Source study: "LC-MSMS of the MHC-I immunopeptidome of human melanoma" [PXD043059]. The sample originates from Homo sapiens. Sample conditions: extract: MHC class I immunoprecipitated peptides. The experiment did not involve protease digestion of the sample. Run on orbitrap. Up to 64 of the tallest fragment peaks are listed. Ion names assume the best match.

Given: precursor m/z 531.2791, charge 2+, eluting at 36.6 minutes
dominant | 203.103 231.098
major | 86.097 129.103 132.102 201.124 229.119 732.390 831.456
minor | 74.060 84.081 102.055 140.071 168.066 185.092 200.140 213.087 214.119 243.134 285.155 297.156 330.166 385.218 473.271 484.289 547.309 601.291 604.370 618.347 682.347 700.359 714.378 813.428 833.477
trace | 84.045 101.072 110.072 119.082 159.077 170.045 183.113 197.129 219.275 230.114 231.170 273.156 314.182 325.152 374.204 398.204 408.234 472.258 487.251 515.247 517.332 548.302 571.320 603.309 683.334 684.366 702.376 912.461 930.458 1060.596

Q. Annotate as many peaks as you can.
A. y1 +I (132.10), y5 (547.31), y6 +A (618.35), y7 +N (732.39), y8 +V (831.46), b2 +TE (231.10), b3 +V (330.17), b5 +NA (515.25), b7 +KA (714.38), b9 +SE (930.46), y2-H2O (243.13), b2-H2O (213.09), a1 (74.06), a2 (203.10), a5 (487.25), int(AS) (159.08), int(AK) (200.14), int(EV-CO) (201.12), int(VN) (214.12), int(EV) (229.12), int(VNA) (285.16), int(NAK) (314.18), int(NAKA) (385.22), imm. E-H2O (84.05), imm. K-NH3 (84.08), imm. L/I (86.10), imm. E (102.06)

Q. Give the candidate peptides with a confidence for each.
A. TEVNAKASEI
Confidence: almost certain, 99%

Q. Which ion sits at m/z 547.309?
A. The signal at m/z 547.309 corresponds to y5, namely the last 5 residues (KASEI), charge 1+.

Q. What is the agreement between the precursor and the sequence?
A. That is an error of +3.4 ppm, since the calculated m/z is 531.2773.

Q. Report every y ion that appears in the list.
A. y1, y5, y6, y7 and y8.